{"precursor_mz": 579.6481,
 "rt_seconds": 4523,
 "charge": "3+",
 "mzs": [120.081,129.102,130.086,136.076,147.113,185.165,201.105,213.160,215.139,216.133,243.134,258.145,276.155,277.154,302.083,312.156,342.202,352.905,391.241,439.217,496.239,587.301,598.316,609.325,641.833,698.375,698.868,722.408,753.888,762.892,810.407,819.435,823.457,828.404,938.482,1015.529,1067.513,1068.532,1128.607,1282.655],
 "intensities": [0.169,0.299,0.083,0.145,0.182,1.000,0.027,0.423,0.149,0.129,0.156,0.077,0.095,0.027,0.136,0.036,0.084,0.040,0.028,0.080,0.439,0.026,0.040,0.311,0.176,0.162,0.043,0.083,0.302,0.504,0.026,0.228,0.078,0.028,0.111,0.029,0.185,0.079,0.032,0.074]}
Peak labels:
y1	147.113
y2	276.155
y3	439.217
y4	496.239
y5	609.325
y6	722.408
y7	823.457
y8	938.482
y9	1067.513
y10++	598.316
y11	1282.655
y11++	641.833
y12++	698.375
y13++	762.892
y14++	819.435
b2	213.160
b3	342.202
b9	1015.529
b10	1128.607
y1-H2O	129.102
y1-NH3	130.086
y2-H2O	258.145
y13-H2O++	753.888
a2	185.165
internal-TL	215.139
internal-SK	216.133
internal-LE	243.134
immonium Y	136.076
Sequence: VLELSKEDTLIGYEK (99%)
Theoretical neutral mass: 1735.9244 Da
Precursor error: -1.1 ppm
Share of listed intensity explained: 89%
Bonds covered: 14 of 14
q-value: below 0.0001
Source protein: Exonuclease SbcC (BSQ49_04560, A0A3Q8CBW7)
Residues: 245-259

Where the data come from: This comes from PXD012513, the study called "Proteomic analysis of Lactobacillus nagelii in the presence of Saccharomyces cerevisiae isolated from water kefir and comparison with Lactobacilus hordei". Recorded for this sample: organism: Liquorilactobacillus hordei; strain: TMW 1.1822; material: whole culture cells; treatment: none (single culture); time: 10 hour; medium: water kefir medium. Peptides were generated by digestion with trypsin. MS/MS on Q Exactive HF, fragmentation by HCD.